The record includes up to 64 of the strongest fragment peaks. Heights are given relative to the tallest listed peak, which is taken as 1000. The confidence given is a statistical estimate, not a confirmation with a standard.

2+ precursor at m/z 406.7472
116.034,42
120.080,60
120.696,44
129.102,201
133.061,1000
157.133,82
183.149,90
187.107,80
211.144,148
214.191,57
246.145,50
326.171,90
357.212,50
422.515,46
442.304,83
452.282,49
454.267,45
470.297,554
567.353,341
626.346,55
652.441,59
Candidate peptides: {"KLDIPLN": "99%"}
Modifications: none | Molecular formula: C37H65N9O11 | Mass error: -0.6 ppm | Share of listed intensity explained: 79% | Bond coverage: 4 of 6 | Observed mass: 811.480 Da
Peak labels:
* 116.034 = y1-NH3
* 133.061 = y1
* 183.149 = internal IP-CO
* 211.144 = internal IP
* 214.191 = a2
* 246.145 = y2
* 326.171 = y3-NH3
* 357.212 = b3
* 442.304 = a4
* 452.282 = b4-H2O
* 470.297 = b4
* 567.353 = b5

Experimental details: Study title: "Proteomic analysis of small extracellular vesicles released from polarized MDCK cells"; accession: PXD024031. Taxonomy: Canis lupus familiaris. Experimental condition: strain: MDCK; material: small extracellular vesicles (100,000 g pellet) from conditioned medium; medium: culture medium without fetal bovine serum. The protein sample was treated with trypsin for digestion. Acquisition instrument: Q Exactive.